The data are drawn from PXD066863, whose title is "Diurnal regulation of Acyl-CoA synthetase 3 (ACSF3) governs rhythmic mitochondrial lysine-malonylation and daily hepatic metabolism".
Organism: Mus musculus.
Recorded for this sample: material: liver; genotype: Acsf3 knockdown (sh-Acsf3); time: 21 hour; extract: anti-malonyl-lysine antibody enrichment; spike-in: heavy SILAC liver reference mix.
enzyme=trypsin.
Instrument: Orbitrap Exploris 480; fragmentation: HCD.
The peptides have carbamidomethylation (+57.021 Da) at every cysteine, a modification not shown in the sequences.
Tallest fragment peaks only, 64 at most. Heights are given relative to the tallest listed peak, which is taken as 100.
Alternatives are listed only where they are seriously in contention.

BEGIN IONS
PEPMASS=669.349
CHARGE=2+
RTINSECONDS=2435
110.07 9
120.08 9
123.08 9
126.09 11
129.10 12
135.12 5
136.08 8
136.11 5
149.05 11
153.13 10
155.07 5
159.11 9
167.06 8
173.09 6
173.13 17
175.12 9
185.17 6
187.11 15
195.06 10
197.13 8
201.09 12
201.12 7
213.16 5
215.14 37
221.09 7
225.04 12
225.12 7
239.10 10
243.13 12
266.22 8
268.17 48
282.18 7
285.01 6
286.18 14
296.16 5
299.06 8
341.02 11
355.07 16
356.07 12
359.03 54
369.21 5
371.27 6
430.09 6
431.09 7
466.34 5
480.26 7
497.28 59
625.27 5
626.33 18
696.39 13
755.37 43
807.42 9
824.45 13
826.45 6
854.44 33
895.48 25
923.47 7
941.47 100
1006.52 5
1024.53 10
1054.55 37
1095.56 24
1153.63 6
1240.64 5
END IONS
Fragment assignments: y1 +K(+6.02) at 153.13; y2 +L at 266.22; y4 +SI at 466.34; y6 +DD at 696.39; y7 +Q at 824.45; y8 +A at 895.48; y9 +E at 1024.53; y10 +A at 1095.56; b2 +EL at 243.13; y1-H2O at 135.12; y1-NH3 at 136.11; y7-NH3 at 807.42; y9-H2O at 1006.52; b2-H2O at 225.12; b3-H2O at 296.16; a2 at 215.14; a3 at 286.18
Candidate: ELAEAQDDSILK(+6.02)
Probability: 0.99
PTMs: a heavy SILAC label on K12
Intensity explained: 22%
Backbone bonds with an ion: 8 of 11
Residues whose order the peaks leave open: E1-L2, S9-I10